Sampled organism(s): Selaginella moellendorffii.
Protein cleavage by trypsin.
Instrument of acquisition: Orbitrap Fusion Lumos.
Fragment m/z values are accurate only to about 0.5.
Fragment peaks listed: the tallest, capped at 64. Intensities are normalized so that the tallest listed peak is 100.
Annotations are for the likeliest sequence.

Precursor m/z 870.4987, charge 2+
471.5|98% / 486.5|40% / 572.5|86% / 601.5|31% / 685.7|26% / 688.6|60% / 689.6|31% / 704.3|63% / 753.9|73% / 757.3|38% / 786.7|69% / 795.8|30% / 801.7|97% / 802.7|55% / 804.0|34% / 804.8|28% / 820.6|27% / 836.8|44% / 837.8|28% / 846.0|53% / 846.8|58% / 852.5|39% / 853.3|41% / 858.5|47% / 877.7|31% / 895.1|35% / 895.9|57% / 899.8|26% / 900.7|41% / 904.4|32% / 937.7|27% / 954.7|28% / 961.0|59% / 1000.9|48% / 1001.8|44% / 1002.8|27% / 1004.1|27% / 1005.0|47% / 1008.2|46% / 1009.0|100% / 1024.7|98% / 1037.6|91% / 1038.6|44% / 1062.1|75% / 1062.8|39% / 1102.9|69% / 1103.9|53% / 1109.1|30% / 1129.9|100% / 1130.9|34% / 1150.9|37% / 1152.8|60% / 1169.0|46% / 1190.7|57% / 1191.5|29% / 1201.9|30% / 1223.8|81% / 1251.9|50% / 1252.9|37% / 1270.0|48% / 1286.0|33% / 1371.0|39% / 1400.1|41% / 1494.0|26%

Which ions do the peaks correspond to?
y4 471.5 | y5 +T 572.5 | y6 +L 685.7 | y7 +T 786.7 | y8 +L 899.8 | y9 +T 1000.9 | y10 +E 1129.9 | y12 +GV 1286.0 | y13 +N 1400.1 | y14²⁺ +I 757.3 | b9 954.7 | b11 +TL 1169.0 | b12 +T 1270.0 | b9-NH3 937.7 | b12-H2O 1251.9 | y10 isotope 1130.9 | b12-H2O isotope 1252.9

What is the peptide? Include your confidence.
ININGVETLTLTPLNK (high)

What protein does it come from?
Lipoxygenase (SELMODRAFT_446635, D8ST62), residues 230 to 245 (not unique: other genes encoding it, 3).